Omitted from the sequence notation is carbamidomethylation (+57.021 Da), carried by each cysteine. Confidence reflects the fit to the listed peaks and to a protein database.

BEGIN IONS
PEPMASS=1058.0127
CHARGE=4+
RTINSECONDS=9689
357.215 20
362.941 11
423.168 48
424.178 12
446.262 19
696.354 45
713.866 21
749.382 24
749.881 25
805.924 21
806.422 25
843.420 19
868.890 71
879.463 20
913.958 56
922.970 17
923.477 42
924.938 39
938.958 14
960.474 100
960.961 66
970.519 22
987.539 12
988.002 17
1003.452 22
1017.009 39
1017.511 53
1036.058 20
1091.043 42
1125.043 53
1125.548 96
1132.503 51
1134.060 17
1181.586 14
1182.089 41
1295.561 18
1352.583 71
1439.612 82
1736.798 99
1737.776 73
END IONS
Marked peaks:
446.262: y4
696.354: y6
843.420: y7
1003.452: y8
1132.503: y9
1295.561: y10
1352.583: y11
1439.612: y12
1736.798: y15
868.890: y15 2+
423.168: b3
924.938: b16 2+
960.474: b17 2+
1017.009: b18 2+
1134.060: b20 2+
357.215: y3-H2O
1125.043: b20-H2O 2+
1125.548: b20-NH3 2+
1181.586: b21-H2O 2+
1182.089: b21-NH3 2+
1017.511: b18 2+ isotope
What it could be:
1. (+43.01)-TMFPGFIEPHQHAIQAAIFSILPSISGYECFSYAEVK: speculative, 35%
Neutral mass: 4228.022 Da

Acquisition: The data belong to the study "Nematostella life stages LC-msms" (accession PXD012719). The specimen is from Nematostella vectensis. Protease for the digest: trypsin. Acquisition: HCD on Q Exactive.